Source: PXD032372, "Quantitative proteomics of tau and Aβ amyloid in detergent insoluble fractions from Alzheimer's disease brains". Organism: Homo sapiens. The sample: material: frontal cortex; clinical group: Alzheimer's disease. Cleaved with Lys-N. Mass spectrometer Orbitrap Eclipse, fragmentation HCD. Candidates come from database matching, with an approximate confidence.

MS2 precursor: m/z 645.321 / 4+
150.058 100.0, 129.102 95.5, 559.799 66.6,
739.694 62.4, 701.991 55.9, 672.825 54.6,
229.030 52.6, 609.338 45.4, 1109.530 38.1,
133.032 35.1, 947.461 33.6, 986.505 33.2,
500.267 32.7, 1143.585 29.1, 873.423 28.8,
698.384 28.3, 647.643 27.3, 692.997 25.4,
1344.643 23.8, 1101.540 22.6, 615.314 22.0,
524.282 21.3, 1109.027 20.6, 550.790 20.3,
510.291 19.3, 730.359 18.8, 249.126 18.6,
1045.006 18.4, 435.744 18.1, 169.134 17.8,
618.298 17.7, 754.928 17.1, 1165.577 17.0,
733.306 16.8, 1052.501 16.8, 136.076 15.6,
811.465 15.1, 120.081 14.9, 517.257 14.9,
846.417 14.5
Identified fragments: y1 (150.058) | y2 (249.126) | b7++ (435.744) | b8++ (500.267) | b9++ (550.790) | b10++ (615.314) | b11 (1344.643) | b11++ (672.825) | b16+++ (647.643) | b17++ (1052.501) | b17+++ (701.991) | b18++ (1109.027) | b18+++ (739.694) | b19++ (1165.577) | Imm-Y (136.076) | b18++ M+1 (1109.530)
Ranking: {"KYQLSIHETEDPNDNRYLLVM": "99%"}
Modified residues: none
Formula: C113H176N30O37S
Calculated monoisotopic mass: 2577.2533 Da
Share of listed intensity explained: 44%
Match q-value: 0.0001
From protein: Sodium/potassium-transporting ATPase subunit alpha-3 (ATP1A3, P13637)
Species: Homo sapiens
Neutral mass: 2577.255 Da
Order not fixed by the main ion series: K1-H7, P12-R16